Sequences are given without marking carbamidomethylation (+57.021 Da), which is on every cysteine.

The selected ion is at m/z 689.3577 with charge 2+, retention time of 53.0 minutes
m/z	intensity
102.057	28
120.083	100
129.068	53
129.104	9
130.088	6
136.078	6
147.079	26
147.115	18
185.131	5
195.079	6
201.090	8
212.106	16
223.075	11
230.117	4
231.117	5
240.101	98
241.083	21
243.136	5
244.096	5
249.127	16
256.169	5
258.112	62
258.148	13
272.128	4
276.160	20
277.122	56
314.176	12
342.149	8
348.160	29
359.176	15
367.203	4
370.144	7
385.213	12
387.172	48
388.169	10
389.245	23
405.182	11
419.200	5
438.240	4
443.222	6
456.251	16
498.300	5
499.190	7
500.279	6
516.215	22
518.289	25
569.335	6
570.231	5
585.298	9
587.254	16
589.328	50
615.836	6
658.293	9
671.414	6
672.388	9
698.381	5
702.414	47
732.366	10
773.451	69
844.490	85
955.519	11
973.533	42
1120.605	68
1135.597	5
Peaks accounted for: y1 +K 147.115 | y2 +E 276.160 | y3 +I 389.245 | y4 +E 518.289 | y5 +A 589.328 | y6 +L 702.414 | y7 +A 773.451 | y8 +A 844.490 | y9 +E 973.533 | y10 +F 1120.605 | b2 +EQ 258.112 | b3 +F 405.182 | y1-H2O 129.104 | y1-NH3 130.088 | y2-H2O 258.148 | y4-H2O 500.279 | y9-H2O 955.519 | y11-H2O++ 615.836 | b2-H2O 240.101 | b2-NH3 241.083 | b3-H2O 387.172 | b4-H2O 516.215 | b5-H2O 587.254 | b6-H2O 658.293 | a1 102.057 | a2 230.117 | int. AL 185.131 | int. EA 201.090 | int. EI 243.136 | int. FE-CO 249.127 | int. AAL 256.169 | int. EAA 272.128 | int. FE 277.122 | int. LAE 314.176 | int. FEA 348.160 | int. EAAL 385.213 | int. FEAA 419.200 | int. AEIE 443.222 | imm. F 120.083
Putative peptide: EQFEAALAEIEK (almost certain, 99%)
Modifications: none; Monoisotopic mass: 1376.6824 Da; Precursor mass error: +13.4 ppm; Matched intensity: 81%; Backbone bonds with an ion: 10 of 11; Source protein: Ribonuclease M5 (rnmV, A0A1D2L0G5); Location: 172-183; Species: Brochothrix thermosphacta; Neutral mass: 1376.701 Da

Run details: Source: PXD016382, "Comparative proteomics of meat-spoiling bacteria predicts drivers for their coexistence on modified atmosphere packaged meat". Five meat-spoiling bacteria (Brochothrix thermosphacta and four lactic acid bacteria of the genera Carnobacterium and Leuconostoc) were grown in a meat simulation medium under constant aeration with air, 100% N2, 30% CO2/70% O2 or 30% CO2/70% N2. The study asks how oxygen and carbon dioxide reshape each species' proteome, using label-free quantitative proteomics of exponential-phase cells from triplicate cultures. The sample: material: bacterial cells; medium: meat simulation medium; time: exponential growth phase. Cleaved with trypsin. Fragmentation by HCD; spectra measured on Q Exactive HF-X.